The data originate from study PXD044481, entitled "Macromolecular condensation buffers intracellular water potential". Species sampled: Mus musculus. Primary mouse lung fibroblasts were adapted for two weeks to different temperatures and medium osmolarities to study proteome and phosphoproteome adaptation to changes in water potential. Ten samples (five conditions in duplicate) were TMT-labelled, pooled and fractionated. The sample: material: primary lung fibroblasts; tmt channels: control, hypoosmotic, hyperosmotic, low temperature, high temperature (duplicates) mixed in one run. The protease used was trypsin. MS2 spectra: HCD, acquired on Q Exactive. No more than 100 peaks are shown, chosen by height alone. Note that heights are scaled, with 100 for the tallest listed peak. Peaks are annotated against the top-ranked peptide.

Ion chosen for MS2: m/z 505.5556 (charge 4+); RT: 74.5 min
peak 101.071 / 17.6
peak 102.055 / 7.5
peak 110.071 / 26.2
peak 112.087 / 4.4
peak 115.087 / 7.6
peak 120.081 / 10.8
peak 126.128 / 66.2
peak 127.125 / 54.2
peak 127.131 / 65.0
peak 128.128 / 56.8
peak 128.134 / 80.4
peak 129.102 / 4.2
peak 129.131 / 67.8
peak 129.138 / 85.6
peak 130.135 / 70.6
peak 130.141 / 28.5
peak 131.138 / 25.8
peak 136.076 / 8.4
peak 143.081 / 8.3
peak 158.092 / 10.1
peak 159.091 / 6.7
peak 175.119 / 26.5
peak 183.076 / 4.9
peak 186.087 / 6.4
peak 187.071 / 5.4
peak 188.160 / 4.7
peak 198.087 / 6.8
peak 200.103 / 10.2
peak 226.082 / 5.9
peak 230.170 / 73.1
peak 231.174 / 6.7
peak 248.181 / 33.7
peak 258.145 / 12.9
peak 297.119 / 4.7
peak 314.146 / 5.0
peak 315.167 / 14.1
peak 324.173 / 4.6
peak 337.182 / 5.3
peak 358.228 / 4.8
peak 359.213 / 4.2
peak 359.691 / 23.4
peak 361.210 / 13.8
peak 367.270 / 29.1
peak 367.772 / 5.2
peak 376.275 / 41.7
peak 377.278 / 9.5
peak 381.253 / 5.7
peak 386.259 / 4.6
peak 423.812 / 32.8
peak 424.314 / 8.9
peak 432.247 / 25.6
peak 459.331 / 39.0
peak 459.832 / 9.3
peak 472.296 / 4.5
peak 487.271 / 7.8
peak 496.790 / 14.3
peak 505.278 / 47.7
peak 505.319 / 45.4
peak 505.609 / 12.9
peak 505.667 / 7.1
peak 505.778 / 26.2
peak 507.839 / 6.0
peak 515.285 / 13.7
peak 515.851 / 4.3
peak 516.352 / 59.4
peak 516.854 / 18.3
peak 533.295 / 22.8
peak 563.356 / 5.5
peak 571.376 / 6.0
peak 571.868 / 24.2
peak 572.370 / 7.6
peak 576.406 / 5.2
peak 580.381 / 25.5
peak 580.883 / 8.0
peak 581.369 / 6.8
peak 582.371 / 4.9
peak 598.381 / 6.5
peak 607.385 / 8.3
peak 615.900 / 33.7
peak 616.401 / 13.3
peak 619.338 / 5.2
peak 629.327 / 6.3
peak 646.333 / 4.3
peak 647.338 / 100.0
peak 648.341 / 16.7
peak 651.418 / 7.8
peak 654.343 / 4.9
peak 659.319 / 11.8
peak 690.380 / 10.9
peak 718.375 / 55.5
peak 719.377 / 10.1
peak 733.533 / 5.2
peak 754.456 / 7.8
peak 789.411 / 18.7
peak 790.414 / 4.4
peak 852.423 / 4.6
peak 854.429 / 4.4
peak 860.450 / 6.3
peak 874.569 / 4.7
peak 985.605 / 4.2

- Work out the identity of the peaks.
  {"376.275": "y1", "733.533": "y2", "367.270": "y2^2+", "423.812": "y3^2+", "459.331": "y4^2+", "516.352": "y5^2+", "580.381": "y6^2+", "615.900": "y7^2+", "651.418": "y8^2+", "361.210": "b1", "432.247": "b2", "533.295": "b3", "647.338": "b4", "718.375": "b5", "789.411": "b6", "860.450": "b7", "507.839": "y5-NH3^2+", "571.868": "y6-NH3^2+", "607.385": "y7-NH3^2+", "515.285": "b3-H2O", "629.327": "b4-H2O", "690.380": "a5", "115.087": "internal AA-CO", "143.081": "internal AA", "158.092": "internal NA-CO", "186.087": "internal NA", "200.103": "internal AQ", "314.146": "internal AQN", "101.071": "imm. Q", "230.170": "intact tag", "126.128": "reporter", "127.125": "reporter", "127.131": "reporter", "128.128": "reporter", "128.134": "reporter", "129.131": "reporter", "129.138": "reporter", "130.135": "reporter", "130.141": "reporter", "131.138": "reporter", "231.174": "intact tag isotope", "367.772": "y2^2+ isotope", "377.278": "y1 isotope", "424.314": "y3^2+ isotope", "459.832": "y4^2+ isotope", "516.854": "y5^2+ isotope", "572.370": "y6-NH3^2+ isotope", "580.883": "y6^2+ isotope", "616.401": "y7^2+ isotope", "648.341": "b4 isotope", "719.377": "b5 isotope", "790.414": "b6 isotope"}

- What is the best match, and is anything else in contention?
  #1 (tmt)-MATNAAAQNAIK(tmt)K(tmt) (0.99)